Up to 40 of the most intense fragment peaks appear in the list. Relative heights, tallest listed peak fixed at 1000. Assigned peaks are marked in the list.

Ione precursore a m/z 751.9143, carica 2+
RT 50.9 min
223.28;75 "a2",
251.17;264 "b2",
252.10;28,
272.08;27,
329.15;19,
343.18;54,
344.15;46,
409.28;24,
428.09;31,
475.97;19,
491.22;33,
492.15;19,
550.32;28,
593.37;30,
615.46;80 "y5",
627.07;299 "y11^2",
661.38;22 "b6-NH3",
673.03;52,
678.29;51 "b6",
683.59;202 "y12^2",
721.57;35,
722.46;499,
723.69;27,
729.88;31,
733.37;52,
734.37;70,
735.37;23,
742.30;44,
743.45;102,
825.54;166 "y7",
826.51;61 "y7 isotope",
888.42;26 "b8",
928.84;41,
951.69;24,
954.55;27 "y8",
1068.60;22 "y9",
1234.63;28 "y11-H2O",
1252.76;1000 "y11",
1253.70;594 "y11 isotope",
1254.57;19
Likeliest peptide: HLPSNEPIPMLVR
Confidence: 0.99
Calculated monoisotopic mass: 1501.8075 Da
Error: +4.3 ppm
Intensity explained: 68%
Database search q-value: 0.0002
Species: Acidithiobacillus caldus
Neutral mass: 1501.814 Da
Order not shown by the fragments: P3-S4, P7-I8, P9-R13

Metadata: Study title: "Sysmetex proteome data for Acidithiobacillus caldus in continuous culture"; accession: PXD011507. This one is from Acidithiobacillus caldus. Digested with trypsin. MS/MS on LTQ Orbitrap Elite, fragmentation by CID. MS2 resolution: low (0.5 m/z tolerance).